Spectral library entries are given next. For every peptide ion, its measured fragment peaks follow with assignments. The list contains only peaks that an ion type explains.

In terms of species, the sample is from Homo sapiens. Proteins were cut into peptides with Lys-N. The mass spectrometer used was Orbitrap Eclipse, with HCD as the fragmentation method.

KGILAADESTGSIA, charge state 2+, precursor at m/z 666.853
203.139	23	y2
412.292	12	b4
483.329	14	b5
484.754	19	b10-H2O++
513.266	12	b11-H2O++
535.273	24	y6
554.368	15	b6
669.392	15	b7
798.438	43	b8
867.456	19	b9-H2O
885.466	26	b9
986.511	13	b10
1025.534	8	b11-H2O
1043.534	23	b11
1102.577	8	a12
1112.555	100	b12-H2O
1130.566	71	b12
How sure: very strong